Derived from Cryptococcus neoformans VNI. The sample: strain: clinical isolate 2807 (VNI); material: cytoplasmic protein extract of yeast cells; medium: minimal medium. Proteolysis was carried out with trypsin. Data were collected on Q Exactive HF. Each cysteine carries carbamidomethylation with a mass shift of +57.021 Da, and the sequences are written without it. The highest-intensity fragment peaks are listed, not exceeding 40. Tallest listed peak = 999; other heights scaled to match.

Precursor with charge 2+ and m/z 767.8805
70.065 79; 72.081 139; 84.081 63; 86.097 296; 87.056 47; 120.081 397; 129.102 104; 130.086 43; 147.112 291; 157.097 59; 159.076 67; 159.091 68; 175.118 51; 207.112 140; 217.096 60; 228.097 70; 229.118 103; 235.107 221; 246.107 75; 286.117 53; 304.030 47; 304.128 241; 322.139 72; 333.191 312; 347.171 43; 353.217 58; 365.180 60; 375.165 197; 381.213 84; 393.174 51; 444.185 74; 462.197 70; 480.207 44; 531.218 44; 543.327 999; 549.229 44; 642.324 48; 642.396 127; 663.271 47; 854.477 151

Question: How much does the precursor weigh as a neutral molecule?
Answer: It is 1533.746 Da, since (m/z − 1.00728) × 2 gives that value.

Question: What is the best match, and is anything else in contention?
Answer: FSSASSNPDVPIWK
Probability: 0.99
Other contenders: -

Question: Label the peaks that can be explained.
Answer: P immonium at 70.065 | V immonium at 72.081 | K-NH3 immonium at 84.081 | L/I immonium at 86.097 | N immonium at 87.056 | F immonium at 120.081 | y1-H2O at 129.102 | y1-NH3 at 130.086 | y1 at 147.112 | internal SA at 159.076 | W immonium at 159.091 | a2 at 207.112 | b2-H2O at 217.096 | internal SSA-H2O at 228.097 | b2 at 235.107 | internal SSA at 246.107 | b3-H2O at 304.128 | b3 at 322.139 | y2 at 333.191 | a4 at 365.180 | b4-H2O at 375.165 | b4 at 393.174 | b5-H2O at 462.197 | b5 at 480.207 | y4 at 543.327 | b6-H2O at 549.229 | y5 at 642.396 | b7-H2O at 663.271 | y7 at 854.477

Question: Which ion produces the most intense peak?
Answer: The signal at m/z 543.327 corresponds to y4, namely the last 4 residues (PIWK), charge 1+.

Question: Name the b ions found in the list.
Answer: b2, b3, b4 and b5.